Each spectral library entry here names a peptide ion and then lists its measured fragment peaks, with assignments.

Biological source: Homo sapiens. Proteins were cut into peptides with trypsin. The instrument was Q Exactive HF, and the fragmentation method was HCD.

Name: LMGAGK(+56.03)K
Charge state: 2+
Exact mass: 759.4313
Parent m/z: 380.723
#1 56.050(3%)
#2 57.367(2%)
#3 60.057(2%)
#4 70.066(11%)
#5 72.082(5%)
#6 74.061(4%)
#7 84.082(31%) = immonium K-NH3
#8 86.097(100%) = immonium L/I
#9 86.103(2%)
#10 89.061(3%)
#11 104.054(8%) = immonium M
#12 110.072(4%)
#13 120.081(3%)
#14 129.103(9%) = y1-H2O+
#15 130.088(3%) = y1-NH3+
#16 130.097(2%)
#17 133.087(3%)
#18 136.076(18%)
#19 140.108(38%)
#20 143.118(4%)
#21 147.113(6%) = y1+
#22 154.123(4%)
#23 157.134(4%)
#24 169.134(47%)
#25 171.113(5%)
#26 175.120(14%)
#27 177.113(3%)
#28 193.097(3%)
#29 197.129(2%)
#30 203.115(4%)
#31 216.171(2%)
#32 217.138(39%) = a2+
#33 228.105(1%)
#34 242.150(3%)
#35 243.146(3%)
#36 244.166(2%)
#37 245.133(5%) = b2+
#38 248.162(2%)
#39 249.160(2%)
#40 251.047(2%)
#41 283.176(26%)
#42 294.667(5%)
#43 303.245(5%)
#44 312.179(10%)
#45 319.199(2%)
#46 323.178(6%)
#47 327.203(2%)
#48 331.234(6%) = y2+
#49 353.221(2%)
#50 370.208(6%) = internal-GAGK(+56.03)
#51 388.259(6%) = y3+
#52 425.263(10%)
#53 430.302(3%)
#54 431.571(3%)
#55 431.907(2%)
#56 459.290(3%) = y4+
#57 463.924(3%)
#58 475.262(5%)
#59 481.281(2%)
#60 516.315(40%) = y5+
#61 545.306(2%)
#62 588.330(5%)
#63 645.349(12%)
#64 647.358(9%) = y6+
$$$$
Match confidence: fairly confident

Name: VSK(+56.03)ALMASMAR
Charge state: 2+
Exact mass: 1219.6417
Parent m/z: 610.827
#1 86.097(42%) = immonium L/I
#2 101.071(5%)
#3 104.053(7%) = immonium M
#4 110.072(7%)
#5 120.081(35%)
#6 129.103(34%)
#7 136.077(13%)
#8 140.107(84%)
#9 141.101(13%)
#10 143.119(6%)
#11 147.113(6%)
#12 154.087(7%)
#13 157.134(15%)
#14 159.113(7%) = a2+
#15 175.120(24%) = y1+
#16 185.166(6%)
#17 187.108(7%) = b2+
#18 204.137(6%)
#19 213.124(5%)
#20 213.160(5%)
#21 216.655(8%)
#22 228.171(9%) = internal-K(+56.03)A-CO
#23 232.141(7%)
#24 239.095(7%)
#25 254.151(6%) = internal-SK(+56.03)-H2O
#26 256.167(13%) = internal-K(+56.03)A
#27 272.162(14%) = internal-SK(+56.03)
#28 285.010(7%)
#29 289.155(10%)
#30 295.145(6%)
#31 299.063(9%)
#32 303.251(14%)
#33 325.187(6%) = internal-SK(+56.03)A-H2O
#34 343.198(17%) = internal-SK(+56.03)A
#35 353.221(41%) = b3-H2O+
#36 355.070(51%)
#37 369.250(7%) = internal-K(+56.03)AL
#38 371.231(9%) = b3+
#39 374.210(5%)
#40 377.198(7%) = y3+
#41 388.220(20%)
#42 415.040(5%)
#43 442.268(9%) = b4+
#44 456.282(7%) = internal-SK(+56.03)AL
#45 460.255(5%)
#46 463.202(11%)
#47 464.229(14%) = y4+
#48 493.249(5%)
#49 517.778(7%) = y9++
#50 535.268(35%) = y5+
#51 559.323(5%)
#52 582.315(5%)
#53 628.419(5%)
#54 630.348(8%)
#55 666.309(66%) = y6+
#56 729.382(7%)
#57 730.392(7%)
#58 779.391(75%) = y7+
#59 814.466(6%)
#60 850.429(100%) = y8+
#61 915.508(8%)
#62 986.520(5%)
#63 1034.547(15%) = y9+
#64 1121.581(8%) = y10+
$$$$
Match confidence: fairly confident

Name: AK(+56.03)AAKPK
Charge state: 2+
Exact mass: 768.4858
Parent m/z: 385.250
#1 55.666(1%)
#2 57.146(2%)
#3 70.066(5%) = immonium P
#4 84.082(31%) = immonium K-NH3
#5 89.071(2%)
#6 101.108(1%) = immonium K
#7 110.072(3%)
#8 112.088(1%)
#9 126.092(2%)
#10 129.103(48%) = y1-H2O+
#11 130.087(1%) = y1-NH3+
#12 137.107(2%)
#13 140.107(100%)
#14 147.113(5%) = y1+
#15 155.118(3%)
#16 157.133(2%)
#17 170.118(1%)
#18 175.120(4%)
#19 185.129(4%)
#20 200.140(4%) = internal-AK
#21 211.145(4%)
#22 213.124(15%)
#23 218.680(1%)
#24 226.155(13%) = y2-H2O+
#25 228.171(5%) = a2+
#26 239.140(16%) = b2-NH3+
#27 244.137(1%)
#28 244.166(48%) = y2+
#29 244.195(1%)
#30 255.145(1%)
#31 256.166(36%) = b2+
#32 271.177(5%) = internal-AAK
#33 272.173(9%)
#34 284.160(3%)
#35 292.697(2%)
#36 303.253(1%)
#37 312.197(1%) = b6++
#38 321.210(3%)
#39 327.203(14%) = b3+
#40 340.727(5%)
#41 341.224(2%)
#42 348.706(1%)
#43 349.732(29%) = y6++
#44 349.781(1%)
#45 353.181(3%)
#46 354.249(1%) = y3-H2O+
#47 355.196(1%)
#48 368.229(2%) = internal-AAKP
#49 372.261(7%) = y3+
#50 376.247(1%) = precursor-H2O++
#51 376.725(20%)
#52 398.238(3%) = b4+
#53 400.268(3%)
#54 425.288(1%) = y4-H2O+
#55 443.299(13%) = y4+
#56 496.322(3%)
#57 514.336(60%) = y5+
#58 630.372(1%)
$$$$
Match confidence: fairly confident

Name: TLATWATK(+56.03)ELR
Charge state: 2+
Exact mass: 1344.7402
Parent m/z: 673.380
#1 101.072(7%)
#2 110.072(4%)
#3 120.081(8%)
#4 129.103(7%)
#5 136.076(7%)
#6 140.107(55%)
#7 143.119(4%)
#8 157.134(8%)
#9 159.092(14%) = immonium W
#10 173.093(10%) = internal-AT
#11 175.119(22%) = y1+
#12 183.150(5%)
#13 187.145(100%) = a2+
#14 203.139(14%)
#15 211.145(5%)
#16 215.140(64%) = b2+
#17 216.705(5%)
#18 228.135(5%)
#19 233.166(5%)
#20 246.156(8%)
#21 260.139(6%) = internal-TW-CO
#22 270.156(5%)
#23 270.218(18%)
#24 272.172(4%)
#25 286.176(20%) = b3+
#26 288.133(6%) = internal-TW
#27 288.204(10%) = y2+
#28 298.213(6%)
#29 300.157(6%)
#30 303.236(7%)
#31 316.225(4%)
#32 369.214(7%) = b4-H2O+
#33 369.253(6%)
#34 387.226(8%) = b4+
#35 413.276(53%)
#36 417.248(6%) = y3+
#37 471.760(5%) = y7-NH3++
#38 480.272(5%) = y7++
#39 489.243(5%)
#40 516.297(4%)
#41 557.305(9%) = y9-H2O++
#42 601.368(9%) = y4+
#43 604.326(4%)
#44 636.312(7%)
#45 656.346(9%)
#46 702.416(36%) = y5+
#47 721.867(5%)
#48 755.440(4%) = y6-H2O+
#49 773.453(67%) = y6+
#50 778.888(10%)
#51 812.438(4%)
#52 820.432(6%)
#53 836.396(8%)
#54 836.909(4%)
#55 877.915(4%)
#56 919.510(4%)
#57 959.532(54%) = y7+
#58 982.546(7%)
#59 1034.531(6%)
#60 1046.549(6%)
#61 1047.551(6%)
#62 1060.581(42%) = y8+
#63 1113.605(9%) = y9-H2O+
#64 1131.619(54%) = y9+
$$$$
Match confidence: fairly confident

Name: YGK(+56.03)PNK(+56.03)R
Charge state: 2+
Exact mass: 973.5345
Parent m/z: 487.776
#1 70.066(10%) = immonium P
#2 72.082(5%)
#3 84.082(43%)
#4 86.097(43%)
#5 102.056(3%)
#6 110.072(4%)
#7 112.087(4%) = immonium R-NH3
#8 115.087(4%)
#9 116.071(3%)
#10 120.081(5%)
#11 121.819(5%)
#12 121.830(4%)
#13 129.103(10%)
#14 130.097(2%)
#15 136.076(30%) = immonium Y
#16 140.107(92%)
#17 147.044(3%)
#18 147.113(5%)
#19 157.134(17%)
#20 158.093(10%) = y1-NH3+
#21 159.092(3%)
#22 171.113(4%)
#23 173.129(3%)
#24 175.119(46%) = y1+
#25 185.129(7%)
#26 209.103(3%)
#27 214.155(6%)
#28 221.092(3%) = b2+
#29 224.140(4%)
#30 225.124(3%)
#31 229.130(15%)
#32 238.119(3%)
#33 242.151(12%)
#34 246.157(4%)
#35 285.672(6%) = y4++
#36 286.178(7%)
#37 288.204(3%)
#38 296.161(5%)
#39 313.188(6%)
#40 314.170(7%)
#41 342.213(3%) = y2-NH3+
#42 359.240(3%) = y2+
#43 377.734(9%) = y5++
#44 405.215(31%) = b3+
#45 409.258(4%)
#46 452.264(10%)
#47 453.253(5%)
#48 459.268(5%)
#49 469.289(52%)
#50 470.275(35%)
#51 473.287(4%) = y3+
#52 530.300(7%)
#53 553.311(5%) = y4-NH3+
#54 570.337(100%) = y4+
#55 586.370(5%)
#56 603.323(3%)
#57 661.345(16%)
#58 678.313(4%)
#59 754.463(4%) = y5+
#60 788.429(9%)
#61 790.397(8%)
#62 811.481(15%) = y6+
#63 859.463(3%)
#64 860.467(4%)
$$$$
Match confidence: fairly confident